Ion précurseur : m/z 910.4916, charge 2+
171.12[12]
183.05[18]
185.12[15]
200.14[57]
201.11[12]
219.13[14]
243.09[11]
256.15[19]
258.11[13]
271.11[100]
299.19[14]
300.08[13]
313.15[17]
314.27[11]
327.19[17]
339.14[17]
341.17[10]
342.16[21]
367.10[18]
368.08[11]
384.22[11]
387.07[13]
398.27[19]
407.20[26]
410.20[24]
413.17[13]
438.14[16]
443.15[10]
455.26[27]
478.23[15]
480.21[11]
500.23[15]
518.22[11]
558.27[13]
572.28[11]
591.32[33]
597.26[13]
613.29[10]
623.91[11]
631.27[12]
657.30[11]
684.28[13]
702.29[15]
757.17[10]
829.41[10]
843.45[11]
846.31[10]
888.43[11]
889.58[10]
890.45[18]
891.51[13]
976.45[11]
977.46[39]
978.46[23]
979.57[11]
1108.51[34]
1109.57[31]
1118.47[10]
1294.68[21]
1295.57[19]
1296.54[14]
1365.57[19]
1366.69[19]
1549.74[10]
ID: AQALAAWMSGLELAFIK
How sure: 99%
Lower-ranked matches: n/a
Formula: C85H134N20O22S
Monoisotopic mass: 1818.9702 Da
Share of listed intensity explained: 51%
Bonds covered: 11 of 16
Protein's organism: Trichodesmium erythraeum
Measured neutral mass: 1818.969 Da
Stretches of unproven order: A1-Q2, G10-E12, F15-K17
Labelled peaks:
171.12[12] = ?
183.05[18] = b2-NH3
185.12[15] = ?
200.14[57] = b2
201.11[12] = ?
219.13[14] = ?
243.09[11] = a3 or y2-NH3
256.15[19] = ?
258.11[13] = ?
271.11[100] = b3
299.19[14] = ?
300.08[13] = ?
313.15[17] = ?
314.27[11] = ?
327.19[17] = ?
339.14[17] = ?
341.17[10] = ?
342.16[21] = ?
367.10[18] = b4-NH3
368.08[11] = ?
384.22[11] = b4
387.07[13] = ?
398.27[19] = ?
407.20[26] = y3
410.20[24] = ?
413.17[13] = ?
438.14[16] = b5-NH3
443.15[10] = ?
455.26[27] = b5
478.23[15] = y4
480.21[11] = ?
500.23[15] = ?
518.22[11] = ?
558.27[13] = ?
572.28[11] = ?
591.32[33] = y5
597.26[13] = ?
613.29[10] = ?
623.91[11] = ?
631.27[12] = ?
657.30[11] = ?
684.28[13] = a7
702.29[15] = ?
757.17[10] = ?
829.41[10] = ?
843.45[11] = b8
846.31[10] = ?
888.43[11] = ?
889.58[10] = ?
890.45[18] = y8
891.51[13] = y8 isotope
976.45[11] = ?
977.46[39] = y9
978.46[23] = y9 isotope
979.57[11] = ?
1108.51[34] = y10
1109.57[31] = ?
1118.47[10] = ?
1294.68[21] = y11
1295.57[19] = y11 isotope
1296.54[14] = ?
1365.57[19] = y12
1366.69[19] = y12 isotope
1549.74[10] = y14

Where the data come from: The sample was prepared from Trichodesmium erythraeum IMS101. Recorded for this sample: strain: IMS101. The enzyme used for digestion was trypsin. Measurements were performed with Orbitrap Fusion as the instrument. MS2 resolution: low (0.5 m/z tolerance).